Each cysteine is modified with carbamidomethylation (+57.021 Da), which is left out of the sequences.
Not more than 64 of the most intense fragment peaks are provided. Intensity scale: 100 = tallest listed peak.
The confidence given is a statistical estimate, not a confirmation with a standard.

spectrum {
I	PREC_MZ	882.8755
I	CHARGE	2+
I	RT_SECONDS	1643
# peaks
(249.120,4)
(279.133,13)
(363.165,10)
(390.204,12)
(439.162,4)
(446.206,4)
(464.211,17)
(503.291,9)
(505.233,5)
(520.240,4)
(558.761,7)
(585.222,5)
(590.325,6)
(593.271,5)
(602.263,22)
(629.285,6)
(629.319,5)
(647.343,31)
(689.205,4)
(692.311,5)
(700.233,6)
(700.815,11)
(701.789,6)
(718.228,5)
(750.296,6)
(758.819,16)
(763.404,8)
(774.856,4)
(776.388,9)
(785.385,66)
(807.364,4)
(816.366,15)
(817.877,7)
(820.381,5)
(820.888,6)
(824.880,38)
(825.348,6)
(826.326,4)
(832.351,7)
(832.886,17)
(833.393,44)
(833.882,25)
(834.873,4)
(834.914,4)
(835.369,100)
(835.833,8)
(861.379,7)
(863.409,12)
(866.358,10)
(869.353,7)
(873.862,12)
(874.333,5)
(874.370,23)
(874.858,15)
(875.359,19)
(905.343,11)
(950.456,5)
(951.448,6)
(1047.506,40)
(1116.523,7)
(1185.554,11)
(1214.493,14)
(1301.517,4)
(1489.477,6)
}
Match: TFNTSS(+79.97)PSSEGSLSQR
Chance of being right: 99%
Runners-up: none
Modifications: phosphorylation on S6
Elemental formula: C68H110N21O32P
Theoretical neutral mass: 1763.7363 Da
Matched intensity: 36%
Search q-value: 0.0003
Protein match: RAF proto-oncogene serine/threonine-protein kinase (RAF1, P04049)
Position in protein: 239-254
Observed mass: 1763.736 Da
Specificity: one end was not made by the enzyme
Order not shown by the fragments: S14-R16
Assignments: 390.204 y3+, 503.291 y4+, 590.325 y5+, 647.343 y6+, 776.388 y7+, 863.409 y8+, 950.456 y9+, 1047.506 y10+, 1214.493 y11+, 1301.517 y12+, 701.789 y13++, 758.819 y14++, 832.351 y15++, 249.120 b2+, 363.165 b3+, 464.211 b4+, 718.228 b6+, 1116.523 y11-H3PO4+, 558.761 y11-H3PO4++, 750.296 y14-NH3++, 446.206 b4-H2O+, 700.233 b6-H2O+, 833.882 precursor-H3PO4++, 873.862 precursor-H2O++, 874.370 precursor-NH3++

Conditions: In terms of species, the sample is from Homo sapiens. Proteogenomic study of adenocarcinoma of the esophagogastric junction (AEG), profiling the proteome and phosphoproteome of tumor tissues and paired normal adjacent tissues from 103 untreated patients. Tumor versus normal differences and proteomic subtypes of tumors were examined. The proteins underwent trypsin digestion. MS/MS acquired on autoflex.